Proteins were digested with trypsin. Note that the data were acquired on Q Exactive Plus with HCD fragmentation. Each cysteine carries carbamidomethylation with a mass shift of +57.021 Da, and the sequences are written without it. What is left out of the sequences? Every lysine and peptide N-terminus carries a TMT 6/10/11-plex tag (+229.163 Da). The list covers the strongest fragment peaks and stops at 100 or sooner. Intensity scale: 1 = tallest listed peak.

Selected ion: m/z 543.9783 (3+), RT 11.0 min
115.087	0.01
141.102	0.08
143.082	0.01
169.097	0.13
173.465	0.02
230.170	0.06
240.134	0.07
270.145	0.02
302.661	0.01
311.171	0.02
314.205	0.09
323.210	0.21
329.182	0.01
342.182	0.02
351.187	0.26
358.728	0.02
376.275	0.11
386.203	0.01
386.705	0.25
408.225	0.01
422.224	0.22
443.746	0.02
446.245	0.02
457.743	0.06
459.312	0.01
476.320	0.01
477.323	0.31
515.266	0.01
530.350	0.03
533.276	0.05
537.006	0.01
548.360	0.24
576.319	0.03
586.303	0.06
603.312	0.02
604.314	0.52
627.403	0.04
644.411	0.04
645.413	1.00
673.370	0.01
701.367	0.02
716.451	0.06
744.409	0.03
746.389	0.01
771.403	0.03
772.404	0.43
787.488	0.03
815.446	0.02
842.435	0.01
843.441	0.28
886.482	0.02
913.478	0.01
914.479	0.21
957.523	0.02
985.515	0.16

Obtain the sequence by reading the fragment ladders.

The neutral mass calculated from the precursor m/z 543.9783 and charge 3+ is 1628.913 Da.

y ladder as read from the C-terminus, with water plus a proton (19.018) as the base:
y1 376.275: +357.257 = K(+229.16)
y2 477.323: +101.048 = T
y3 548.360: +71.037 = A
y4 645.413: +97.053 = P
y5 716.451: +71.038 = A
y6 787.488: +71.037 = A
Spacing between the final y ion and MH+: 842.43 = a stretch of undetermined residues

Reading the b ions from the N-terminus, with a proton (1.007) as the start:
b2 446.245: +445.238 = a mass that would fit D + T, or E + S, after taking off the terminal +229.16
b3 533.276: +87.031 = S
b4 604.314: +71.038 = A
b5 701.367: +97.053 = P
b6 772.404: +71.037 = A
b7 843.441: +71.037 = A
b8 914.479: +71.038 = A
b9 985.515: +71.036 = A

These singly charged ions give only part of the sequence: {445.238}SAPAAAAPATK.

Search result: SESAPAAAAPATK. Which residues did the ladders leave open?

445.238: (tmt)-SE, 445.238 by calculation
The whole peptide comes to 1628.914 Da, against 1628.913 measured.

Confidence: 0.99
Annotation: 376.275 (y1), 477.323 (y2), 548.360 (y3), 645.413 (y4), 323.210 (y4^2+), 716.451 (y5), 358.728 (y5^2+), 787.488 (y6), 446.245 (b2), 533.276 (b3), 604.314 (b4), 701.367 (b5), 772.404 (b6), 843.441 (b7), 914.479 (b8), 985.515 (b9), 459.312 (y2-18), 530.350 (y3-18), 627.403 (y4-18), 314.205 (y4-18^2+), 515.266 (b3-18), 586.303 (b4-18), 576.319 (a4), 673.370 (a5), 744.409 (a6), 815.446 (a7), 886.482 (a8), 957.523 (a9), 115.087 (internal AA-28), 141.102 (internal AP-28), 143.082 (internal AA), 169.097 (internal AP), 240.134 (internal APA), 270.145 (internal PAT), 311.171 (internal APAA), 230.170 (tag ion)